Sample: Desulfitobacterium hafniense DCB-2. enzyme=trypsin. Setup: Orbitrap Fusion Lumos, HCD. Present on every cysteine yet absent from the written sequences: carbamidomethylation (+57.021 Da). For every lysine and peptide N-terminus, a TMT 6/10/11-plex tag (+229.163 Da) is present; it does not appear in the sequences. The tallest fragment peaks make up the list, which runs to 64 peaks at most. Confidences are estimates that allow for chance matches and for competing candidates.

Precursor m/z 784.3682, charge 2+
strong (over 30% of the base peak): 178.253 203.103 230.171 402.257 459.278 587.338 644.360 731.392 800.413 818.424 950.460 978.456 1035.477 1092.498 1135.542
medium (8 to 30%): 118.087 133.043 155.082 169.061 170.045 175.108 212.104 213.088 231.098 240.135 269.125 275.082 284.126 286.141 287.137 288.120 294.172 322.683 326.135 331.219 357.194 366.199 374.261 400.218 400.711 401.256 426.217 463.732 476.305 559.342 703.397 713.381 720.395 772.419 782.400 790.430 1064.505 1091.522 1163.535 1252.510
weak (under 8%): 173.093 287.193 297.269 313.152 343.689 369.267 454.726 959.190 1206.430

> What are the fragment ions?
118.087 (y1); 175.108 (y2); 331.219 (b1); 402.257 (b2); 459.278 (b3); 587.338 (b4); 644.360 (b5); 731.392 (b6); 818.424 (b7); 978.456 (b8); 1035.477 (b9); 1092.498 (b10); 1163.535 (b11); 286.141 (y3-H2O); 713.381 (b6-H2O); 800.413 (b7-H2O); 374.261 (a2); 559.342 (a4); 703.397 (a6); 790.430 (a7); 950.460 (a8); 1064.505 (a10); 1135.542 (a11); 155.082 (int AT-H2O); 173.093 (int AT); 203.103 (int TE-CO); 213.088 (int TE-H2O); 231.098 (int TE); 275.082 (int CGG); 287.137 (int GGAT); 288.120 (int TEG); 133.043 (imm C(cam)); 230.171 (tag ion)

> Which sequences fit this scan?
TAGQGSSCGGATEGV
Confidence: very high, 99%
Also possible: -

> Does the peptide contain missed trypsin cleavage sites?
Missed sites: 0.

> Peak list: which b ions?
b1, b2, b3, b4, b5, b6, b7, b8, b9, b10 and b11.